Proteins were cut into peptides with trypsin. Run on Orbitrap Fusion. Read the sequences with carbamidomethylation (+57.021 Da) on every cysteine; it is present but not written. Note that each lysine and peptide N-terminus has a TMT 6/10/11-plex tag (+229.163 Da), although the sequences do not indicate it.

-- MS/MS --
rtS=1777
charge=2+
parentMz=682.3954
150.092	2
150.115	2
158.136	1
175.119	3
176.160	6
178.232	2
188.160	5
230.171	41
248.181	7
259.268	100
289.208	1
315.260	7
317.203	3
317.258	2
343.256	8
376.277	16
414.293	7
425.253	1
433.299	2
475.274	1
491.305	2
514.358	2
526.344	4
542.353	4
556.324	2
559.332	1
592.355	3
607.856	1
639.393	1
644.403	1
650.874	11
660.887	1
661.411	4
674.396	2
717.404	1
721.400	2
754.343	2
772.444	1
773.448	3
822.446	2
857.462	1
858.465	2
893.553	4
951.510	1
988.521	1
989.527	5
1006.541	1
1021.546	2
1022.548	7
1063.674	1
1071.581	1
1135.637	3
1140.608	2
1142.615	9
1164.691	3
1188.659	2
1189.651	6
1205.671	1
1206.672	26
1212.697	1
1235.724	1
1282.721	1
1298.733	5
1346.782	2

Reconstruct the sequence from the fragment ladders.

Precursor neutral mass is 1362.776 Da (m/z 682.3954, charge state 2+).

y-ion ladder, read starting at the C-terminus, from H2O plus a proton (19.018):
y1 376.277: +357.259 = K(+229.16)
y2 491.305: +115.028 = D
y3 592.355: +101.050 = T
y4 721.400: +129.045 = E
y5 822.446: +101.046 = T
y7 1021.546: +199.100 = possibly A + Q (order not shown)
End of the y ladder to MH+: 342.24 = L/I with the terminal +229.16

b ions read from the N-terminal end; the starting point is a proton (1.007):
b1 343.256: +342.249 = L/I with the terminal +229.16
b2 414.293: +71.037 = A
b3 542.353: +128.060 = Q
b5 772.444: +230.091 = possibly E + T, or M + V (order not shown)
b7 988.521: +216.077 = possibly D + T, or E + S (order not shown)
Spacing between the final b ion and MH+ minus water: 357.25 = K(+229.16)

Matched peptide: IAQTETDK. Calculated mass: 1362.776 Da. Telling L from I takes more than these masses.

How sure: confident
What each peak is:
230.171	cleaved tag
315.260	a1
343.256	b1
376.277	y1
414.293	b2
491.305	y2
514.358	a3
542.353	b3
592.355	y3
721.400	y4
772.444	b5
822.446	y5
988.521	b7
1021.546	y7